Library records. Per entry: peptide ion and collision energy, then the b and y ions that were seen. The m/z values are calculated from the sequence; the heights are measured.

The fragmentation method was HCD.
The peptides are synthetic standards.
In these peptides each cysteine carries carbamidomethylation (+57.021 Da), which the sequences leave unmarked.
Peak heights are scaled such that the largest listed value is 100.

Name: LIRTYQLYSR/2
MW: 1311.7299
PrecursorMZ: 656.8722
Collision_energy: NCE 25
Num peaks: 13
175.119 88 y1
227.175 32 b2
262.151 11 y2
383.277 49 b3
484.324 11 b4
538.298 13 y4
543.788 30 y8^2
775.446 43 b6
829.420 30 y6
888.530 65 b7
930.468 100 y7
1051.594 57 b8
1138.625 54 b9

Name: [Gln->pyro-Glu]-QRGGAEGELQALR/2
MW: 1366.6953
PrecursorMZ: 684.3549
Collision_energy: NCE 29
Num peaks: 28
175.119 100 y1
268.140 57 b2
288.203 12 y2
325.162 6 b3
359.240 22 y3
382.183 3 b4
384.667 2 b8^2
441.209 12 b9^2
453.220 6 b5
458.248 3 y8^2
487.299 20 y4
505.239 8 b10^2
540.757 17 b11^2
550.788 3 y11^2
582.263 66 b6
600.383 62 y5
639.284 6 b7
729.425 7 y6
768.327 46 b8
786.447 82 y7
881.411 14 b9
915.489 16 y8
986.527 5 y9
1009.470 17 b10
1043.548 5 y10
1080.507 18 b11
1100.569 32 y11
1193.591 34 b12

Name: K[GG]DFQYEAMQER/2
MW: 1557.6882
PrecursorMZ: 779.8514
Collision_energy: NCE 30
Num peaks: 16
175.119 16 y1
304.162 8 y2
358.172 27 b2
432.220 18 y3
505.241 19 b3
563.261 21 y4
633.299 9 b4
634.298 42 y5
763.340 55 y6
796.362 11 b5
925.405 6 b6
926.404 100 y7
996.442 4 b7
1054.462 47 y8
1201.531 73 y9
1316.558 36 y10